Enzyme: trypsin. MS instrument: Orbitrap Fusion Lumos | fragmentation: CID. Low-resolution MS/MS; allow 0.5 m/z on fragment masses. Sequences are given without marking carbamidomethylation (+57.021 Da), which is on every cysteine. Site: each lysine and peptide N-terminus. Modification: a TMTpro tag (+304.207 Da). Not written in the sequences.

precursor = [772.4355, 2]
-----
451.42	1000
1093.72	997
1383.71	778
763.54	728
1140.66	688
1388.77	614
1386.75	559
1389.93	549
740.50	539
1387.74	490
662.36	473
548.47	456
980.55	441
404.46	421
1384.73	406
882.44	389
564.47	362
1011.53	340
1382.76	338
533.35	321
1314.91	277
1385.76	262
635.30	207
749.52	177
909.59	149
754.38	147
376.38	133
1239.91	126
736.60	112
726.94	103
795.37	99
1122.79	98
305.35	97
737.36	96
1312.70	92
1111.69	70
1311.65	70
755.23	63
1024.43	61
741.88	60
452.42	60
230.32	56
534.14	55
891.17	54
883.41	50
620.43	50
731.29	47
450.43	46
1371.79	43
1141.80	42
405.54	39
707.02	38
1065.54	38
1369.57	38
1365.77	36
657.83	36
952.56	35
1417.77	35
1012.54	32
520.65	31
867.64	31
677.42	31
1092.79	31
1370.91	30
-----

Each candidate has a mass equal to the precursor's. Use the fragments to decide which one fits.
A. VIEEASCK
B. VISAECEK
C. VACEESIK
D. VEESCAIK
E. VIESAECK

Option D: VEESCAIK.

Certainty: 99%
Peaks accounted for: [(376.38, "a1+"), (404.46, "b1+"), (405.54, "b1+ 13C"), (451.42, "y1+"), (452.42, "y1+ 13C"), (533.35, "b2+"), (564.47, "y2+"), (635.30, "y3+"), (662.36, "b3+"), (749.52, "b4+"), (763.54, "parent-H2O++"), (795.37, "y4+"), (882.44, "y5+"), (883.41, "y5+ 13C"), (909.59, "b5+"), (952.56, "a6+"), (980.55, "b6+"), (1011.53, "y6+"), (1012.54, "y6+ 13C"), (1065.54, "a7+"), (1093.72, "b7+"), (1140.66, "y7+"), (1141.80, "y7+ 13C")]